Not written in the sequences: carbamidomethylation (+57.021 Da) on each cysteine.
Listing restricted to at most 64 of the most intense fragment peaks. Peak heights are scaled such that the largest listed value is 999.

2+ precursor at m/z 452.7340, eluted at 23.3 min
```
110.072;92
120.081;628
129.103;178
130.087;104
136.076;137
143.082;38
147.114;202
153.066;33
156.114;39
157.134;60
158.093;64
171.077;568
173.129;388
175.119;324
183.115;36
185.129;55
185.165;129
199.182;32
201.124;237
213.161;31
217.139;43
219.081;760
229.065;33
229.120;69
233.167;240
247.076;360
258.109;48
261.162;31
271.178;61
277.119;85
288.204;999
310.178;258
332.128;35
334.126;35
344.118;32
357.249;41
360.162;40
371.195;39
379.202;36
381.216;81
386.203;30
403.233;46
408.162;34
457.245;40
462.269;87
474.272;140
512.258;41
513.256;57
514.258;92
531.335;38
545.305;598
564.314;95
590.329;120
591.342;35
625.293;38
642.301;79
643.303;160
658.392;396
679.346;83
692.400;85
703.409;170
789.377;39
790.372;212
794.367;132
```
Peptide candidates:
1) DMLAADLR (99%)
Mods: none
Calculated mass: 903.4484 Da
Matched intensity: 46%
Neutral mass: 903.453 Da
Stretches of unproven order: D1-M2
Peak assignments: 175.119 (y1+), 288.204 (y2+), 403.233 (y3+), 474.272 (y4+), 545.305 (y5+), 658.392 (y6+), 247.076 (b2+), 360.162 (b3+), 158.093 (y1-NH3+), 271.178 (y2-NH3+), 386.203 (y3-NH3+), 457.245 (y4-NH3+), 229.065 (b2-H2O+), 219.081 (a2+), 143.082 (int(AA)), 157.134 (int(LA-CO)), 185.129 (int(LA)), 201.124 (int(DL-CO)), 229.120 (int(DL)), 258.109 (int(AAD)), 371.195 (int(LAAD))

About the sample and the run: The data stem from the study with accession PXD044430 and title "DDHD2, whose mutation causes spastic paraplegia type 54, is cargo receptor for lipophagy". The analysed material came from Homo sapiens. 293T cells transfected with FLAG-DDHD2, treated 24 h with oleic acid, lysed in NP-40; anti-FLAG immunoprecipitation, FLAG peptide elution; LC-MS/MS on Orbitrap Fusion Lumos. Sample details: strain: 293T; material: cell lysate; genotype: FLAG-DDHD2 overexpression; treatment: oleic acid; extract: anti-FLAG immunoprecipitation. Digestion enzyme: trypsin. Acquisition: HCD on Orbitrap Fusion Lumos.